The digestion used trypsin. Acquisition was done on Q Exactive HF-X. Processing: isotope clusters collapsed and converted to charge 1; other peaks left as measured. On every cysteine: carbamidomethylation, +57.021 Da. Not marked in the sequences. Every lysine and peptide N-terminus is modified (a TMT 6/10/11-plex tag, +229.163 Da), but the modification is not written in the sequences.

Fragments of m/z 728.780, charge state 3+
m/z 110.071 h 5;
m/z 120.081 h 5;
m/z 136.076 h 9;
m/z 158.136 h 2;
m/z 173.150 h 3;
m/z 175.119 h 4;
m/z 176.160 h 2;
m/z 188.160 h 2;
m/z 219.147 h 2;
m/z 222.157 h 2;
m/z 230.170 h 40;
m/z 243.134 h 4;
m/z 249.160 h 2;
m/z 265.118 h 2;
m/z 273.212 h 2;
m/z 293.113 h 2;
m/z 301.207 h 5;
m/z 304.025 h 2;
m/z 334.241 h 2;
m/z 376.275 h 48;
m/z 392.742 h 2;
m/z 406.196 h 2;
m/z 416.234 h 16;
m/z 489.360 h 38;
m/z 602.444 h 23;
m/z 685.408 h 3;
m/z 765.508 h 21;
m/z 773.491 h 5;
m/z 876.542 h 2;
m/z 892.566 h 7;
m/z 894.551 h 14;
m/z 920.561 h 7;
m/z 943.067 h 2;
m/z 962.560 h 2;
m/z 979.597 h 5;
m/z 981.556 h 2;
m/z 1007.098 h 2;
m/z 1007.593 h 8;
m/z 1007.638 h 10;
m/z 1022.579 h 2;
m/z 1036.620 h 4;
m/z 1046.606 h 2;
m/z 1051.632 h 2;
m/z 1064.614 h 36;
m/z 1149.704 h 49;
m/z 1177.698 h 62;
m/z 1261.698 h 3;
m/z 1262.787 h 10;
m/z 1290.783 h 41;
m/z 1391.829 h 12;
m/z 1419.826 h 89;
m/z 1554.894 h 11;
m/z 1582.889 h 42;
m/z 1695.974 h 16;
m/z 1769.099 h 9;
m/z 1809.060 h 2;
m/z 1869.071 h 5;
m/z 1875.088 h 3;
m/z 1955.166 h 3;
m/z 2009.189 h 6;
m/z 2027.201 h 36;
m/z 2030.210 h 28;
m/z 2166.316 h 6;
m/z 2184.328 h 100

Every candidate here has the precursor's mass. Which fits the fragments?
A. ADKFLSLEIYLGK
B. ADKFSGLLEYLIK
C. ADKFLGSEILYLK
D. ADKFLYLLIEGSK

The answer is ADKFSGLLEYLIK, option B. Matched fragment ions of the b and y series: 7 for A, 19 for B, 13 for C and 7 for D.

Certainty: confident, 99%
Annotation:
m/z 120.081: F immonium
m/z 136.076: Y immonium
m/z 230.170: whole tag
m/z 243.134: internal-LE
m/z 265.118: internal-EY-CO
m/z 273.212: a1
m/z 293.113: internal-EY
m/z 301.207: b1
m/z 376.275: y1
m/z 406.196: internal-LEY
m/z 416.234: b2
m/z 489.360: y2
m/z 602.444: y3
m/z 765.508: y4
m/z 773.491: b3
m/z 876.542: y5-H2O
m/z 892.566: a4
m/z 894.551: y5
m/z 920.561: b4
m/z 979.597: a5
m/z 1007.593: b5
m/z 1007.638: y6
m/z 1036.620: a6
m/z 1046.606: b6-H2O
m/z 1064.614: b6
m/z 1149.704: a7
m/z 1177.698: b7
m/z 1262.787: a8
m/z 1290.783: b8
m/z 1391.829: a9
m/z 1419.826: b9
m/z 1554.894: a10
m/z 1582.889: b10
m/z 1695.974: b11
m/z 1769.099: y11
m/z 1809.060: b12
m/z 2184.328: precursor